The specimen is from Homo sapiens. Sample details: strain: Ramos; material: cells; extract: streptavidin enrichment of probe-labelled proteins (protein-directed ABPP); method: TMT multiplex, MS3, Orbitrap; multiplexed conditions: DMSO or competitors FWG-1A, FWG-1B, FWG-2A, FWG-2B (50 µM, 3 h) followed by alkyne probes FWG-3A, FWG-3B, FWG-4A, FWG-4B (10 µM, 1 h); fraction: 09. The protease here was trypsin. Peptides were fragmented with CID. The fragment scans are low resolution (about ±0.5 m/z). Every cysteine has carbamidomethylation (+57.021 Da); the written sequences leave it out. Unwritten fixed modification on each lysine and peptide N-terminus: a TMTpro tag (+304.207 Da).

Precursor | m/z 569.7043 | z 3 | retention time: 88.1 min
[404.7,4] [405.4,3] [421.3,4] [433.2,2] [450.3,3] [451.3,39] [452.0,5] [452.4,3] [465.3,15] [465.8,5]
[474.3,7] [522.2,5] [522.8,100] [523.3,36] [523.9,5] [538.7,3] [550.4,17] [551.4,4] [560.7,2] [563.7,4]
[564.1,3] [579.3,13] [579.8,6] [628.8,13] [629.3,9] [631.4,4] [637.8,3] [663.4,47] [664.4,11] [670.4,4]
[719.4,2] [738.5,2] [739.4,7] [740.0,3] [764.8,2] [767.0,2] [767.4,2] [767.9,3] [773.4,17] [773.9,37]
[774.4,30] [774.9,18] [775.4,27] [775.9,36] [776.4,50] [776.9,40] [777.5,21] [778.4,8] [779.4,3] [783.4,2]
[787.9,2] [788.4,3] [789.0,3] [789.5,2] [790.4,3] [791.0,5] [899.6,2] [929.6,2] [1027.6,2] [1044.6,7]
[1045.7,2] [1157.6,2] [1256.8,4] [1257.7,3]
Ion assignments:
m/z 451.3: y1
m/z 550.4: y2
m/z 663.4: y3
m/z 929.6: b5
m/z 465.3: b5(2+)
m/z 1044.6: b6
m/z 522.8: b6(2+)
m/z 1157.6: b7
m/z 579.3: b7(2+)
m/z 1256.8: b8
m/z 628.8: b8(2+)
m/z 670.4: b3-17
m/z 1027.6: b6-17
m/z 551.4: y2 iso1
m/z 664.4: y3 iso1
m/z 1045.7: b6 iso1
m/z 1257.7: b8 iso1
Peptide matches:
- RLLLEDLVK, probability 0.98
Chemical formula: C66[13C]14H141N15[15N]4O20
Calculated mass: 1706.0951 Da
Mass error: -2.4 ppm
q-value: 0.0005
From protein: Acetyl-CoA carboxylase 1 (ACACA, Q13085)
Organism: Homo sapiens
Neutral mass: 1706.091 Da
Residues the ladder does not order: R1-E5